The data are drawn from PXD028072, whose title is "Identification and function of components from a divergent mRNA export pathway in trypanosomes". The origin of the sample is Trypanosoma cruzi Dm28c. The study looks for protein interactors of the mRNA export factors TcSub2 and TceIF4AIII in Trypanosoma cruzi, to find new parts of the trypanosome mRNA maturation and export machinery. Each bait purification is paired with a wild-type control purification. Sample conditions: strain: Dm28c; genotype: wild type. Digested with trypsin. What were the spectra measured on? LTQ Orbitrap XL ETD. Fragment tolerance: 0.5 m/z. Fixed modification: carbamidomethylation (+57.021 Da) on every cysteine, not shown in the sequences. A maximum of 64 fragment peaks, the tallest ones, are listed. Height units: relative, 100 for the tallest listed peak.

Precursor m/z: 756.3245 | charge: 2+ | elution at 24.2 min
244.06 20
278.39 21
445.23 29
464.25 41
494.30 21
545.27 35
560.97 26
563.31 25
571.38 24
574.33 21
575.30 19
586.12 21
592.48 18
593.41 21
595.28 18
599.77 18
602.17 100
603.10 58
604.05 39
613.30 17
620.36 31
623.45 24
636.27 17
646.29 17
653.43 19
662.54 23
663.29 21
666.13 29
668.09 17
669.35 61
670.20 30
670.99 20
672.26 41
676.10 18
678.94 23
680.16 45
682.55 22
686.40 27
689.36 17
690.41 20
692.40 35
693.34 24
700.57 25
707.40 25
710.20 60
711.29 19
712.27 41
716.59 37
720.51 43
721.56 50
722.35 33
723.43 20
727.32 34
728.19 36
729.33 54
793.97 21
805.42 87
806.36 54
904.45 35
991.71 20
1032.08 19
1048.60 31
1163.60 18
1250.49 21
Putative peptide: YNADGSVACESNPK, probability 99%
Formula: C61H94N18O25S | Mass error: -0.9 ppm | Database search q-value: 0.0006
Labelled peaks:
244.06 20 y2
278.39 21 b2
445.23 29 y4
464.25 41 b4
494.30 21 ?
545.27 35 ?
560.97 26 ?
563.31 25 ?
571.38 24 ?
574.33 21 y5
575.30 19 ?
586.12 21 ?
592.48 18 ?
593.41 21 ?
595.28 18 ?
599.77 18 ?
602.17 100 ?
603.10 58 ?
604.05 39 ?
613.30 17 ?
620.36 31 ?
623.45 24 ?
636.27 17 ?
646.29 17 ?
653.43 19 ?
662.54 23 ?
663.29 21 ?
666.13 29 ?
668.09 17 ?
669.35 61 ?
670.20 30 ?
670.99 20 ?
672.26 41 ?
676.10 18 ?
678.94 23 ?
680.16 45 ?
682.55 22 ?
686.40 27 ?
689.36 17 b7-18
690.41 20 b7-17
692.40 35 ?
693.34 24 ?
700.57 25 ?
707.40 25 b7
710.20 60 ?
711.29 19 ?
712.27 41 ?
716.59 37 ?
720.51 43 ?
721.56 50 ?
722.35 33 ?
723.43 20 ?
727.32 34 ?
728.19 36 ?
729.33 54 ?
793.97 21 ?
805.42 87 y7
806.36 54 y7 M+1
904.45 35 y8
991.71 20 y9
1032.08 19 ?
1048.60 31 y10
1163.60 18 y11
1250.49 21 b12-18